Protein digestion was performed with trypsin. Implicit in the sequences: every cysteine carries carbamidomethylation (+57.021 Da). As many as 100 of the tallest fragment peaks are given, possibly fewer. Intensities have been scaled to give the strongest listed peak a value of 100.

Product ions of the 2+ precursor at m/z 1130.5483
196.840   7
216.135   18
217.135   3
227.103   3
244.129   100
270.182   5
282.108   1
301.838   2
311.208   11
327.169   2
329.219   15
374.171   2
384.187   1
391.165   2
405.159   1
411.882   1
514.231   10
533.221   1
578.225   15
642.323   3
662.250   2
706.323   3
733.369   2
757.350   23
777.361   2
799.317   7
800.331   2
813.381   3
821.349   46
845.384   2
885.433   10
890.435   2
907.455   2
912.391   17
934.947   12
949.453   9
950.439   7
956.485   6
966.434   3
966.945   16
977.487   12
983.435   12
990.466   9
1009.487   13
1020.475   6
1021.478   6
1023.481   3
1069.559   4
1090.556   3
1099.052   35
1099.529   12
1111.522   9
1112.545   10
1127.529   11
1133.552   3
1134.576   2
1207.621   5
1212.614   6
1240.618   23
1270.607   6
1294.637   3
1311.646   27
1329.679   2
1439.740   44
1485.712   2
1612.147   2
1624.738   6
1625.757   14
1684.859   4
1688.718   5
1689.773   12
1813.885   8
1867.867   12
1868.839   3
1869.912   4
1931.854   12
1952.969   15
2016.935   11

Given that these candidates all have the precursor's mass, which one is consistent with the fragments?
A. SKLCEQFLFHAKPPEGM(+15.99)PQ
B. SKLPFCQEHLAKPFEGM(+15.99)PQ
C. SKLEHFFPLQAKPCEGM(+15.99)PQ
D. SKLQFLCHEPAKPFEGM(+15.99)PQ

B, peptide SKLPFCQEHLAKPFEGM(+15.99)PQ. Per candidate, the matched b and y ions number 8 for A, 19 for B, 8 for C and 14 for D.

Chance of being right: 99%
Annotated peaks: {"b2": 216.135, "y2-NH3": 227.103, "y2": 244.129, "b3-H2O": 311.208, "b3": 329.219, "PFE internal": 374.171, "y4-CH4SO": 384.187, "y3": 391.165, "PFC internal": 405.159, "PFEGM(+15.99) internal": 578.225, "b6": 733.369, "y7-CH4SO": 757.350, "PFCQEH internal": 799.317, "y7": 821.349, "y8": 949.453, "y9-CH4SO": 956.485, "y16++": 966.434, "b8": 990.466, "y9": 1020.475, "y9 iso1": 1021.478, "y10-CH4SO": 1069.559, "a9": 1099.529, "b9": 1127.529, "y10": 1133.552, "a10": 1212.614, "b10": 1240.618, "y11": 1270.607, "b11-NH3": 1294.637, "b11": 1311.646, "b12": 1439.740, "y16-CH4SO": 1867.867, "b16": 1869.912, "y16": 1931.854, "b17-CH4SO": 1952.969, "b17": 2016.935}